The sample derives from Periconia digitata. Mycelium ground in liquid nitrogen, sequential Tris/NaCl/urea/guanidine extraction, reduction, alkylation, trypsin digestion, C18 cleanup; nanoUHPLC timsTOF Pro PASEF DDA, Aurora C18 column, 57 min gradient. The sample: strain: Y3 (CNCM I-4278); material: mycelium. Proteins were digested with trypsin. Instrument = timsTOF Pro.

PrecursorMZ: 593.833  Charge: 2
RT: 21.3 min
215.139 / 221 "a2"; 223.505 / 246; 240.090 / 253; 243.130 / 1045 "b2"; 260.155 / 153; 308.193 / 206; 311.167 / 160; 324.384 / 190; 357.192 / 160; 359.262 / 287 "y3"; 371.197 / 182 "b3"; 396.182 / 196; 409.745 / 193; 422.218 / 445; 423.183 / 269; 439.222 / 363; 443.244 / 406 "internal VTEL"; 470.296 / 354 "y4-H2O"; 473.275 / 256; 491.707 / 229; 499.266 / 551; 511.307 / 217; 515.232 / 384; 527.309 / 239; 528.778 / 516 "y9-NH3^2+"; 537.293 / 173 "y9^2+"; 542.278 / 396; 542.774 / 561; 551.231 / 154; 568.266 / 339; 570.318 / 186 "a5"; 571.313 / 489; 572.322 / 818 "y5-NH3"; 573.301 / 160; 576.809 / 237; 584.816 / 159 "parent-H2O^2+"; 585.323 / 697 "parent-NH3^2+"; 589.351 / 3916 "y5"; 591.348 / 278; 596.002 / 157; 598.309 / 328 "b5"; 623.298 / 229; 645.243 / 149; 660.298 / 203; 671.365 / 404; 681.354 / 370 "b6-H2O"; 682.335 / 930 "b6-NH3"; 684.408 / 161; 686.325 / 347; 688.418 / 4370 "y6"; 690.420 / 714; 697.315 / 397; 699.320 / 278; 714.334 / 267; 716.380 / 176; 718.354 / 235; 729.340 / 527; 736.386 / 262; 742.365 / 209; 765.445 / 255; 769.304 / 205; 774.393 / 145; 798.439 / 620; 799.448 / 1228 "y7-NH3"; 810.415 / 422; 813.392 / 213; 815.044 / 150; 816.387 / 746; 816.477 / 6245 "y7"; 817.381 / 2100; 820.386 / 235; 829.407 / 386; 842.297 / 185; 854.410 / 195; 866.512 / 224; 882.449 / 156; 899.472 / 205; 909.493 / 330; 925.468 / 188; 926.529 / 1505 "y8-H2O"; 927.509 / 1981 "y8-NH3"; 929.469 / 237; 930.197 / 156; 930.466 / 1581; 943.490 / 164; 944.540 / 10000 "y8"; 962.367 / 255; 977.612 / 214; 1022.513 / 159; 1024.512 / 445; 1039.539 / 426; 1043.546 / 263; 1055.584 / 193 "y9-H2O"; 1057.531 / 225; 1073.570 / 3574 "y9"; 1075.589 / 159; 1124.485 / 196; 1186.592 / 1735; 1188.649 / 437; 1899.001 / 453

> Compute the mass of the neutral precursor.
By the relation M = (m/z − 1.00728) × 2, M is 1185.651 Da.

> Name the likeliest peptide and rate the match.
  IEQQVTELVK 0.99

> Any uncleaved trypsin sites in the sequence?
No.

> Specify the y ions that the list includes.
y3, y5, y6, y7, y8 and y9.

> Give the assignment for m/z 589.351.
The ion y5 gives the peak at m/z 589.351; it corresponds to the last 5 residues (TELVK), charge 1+.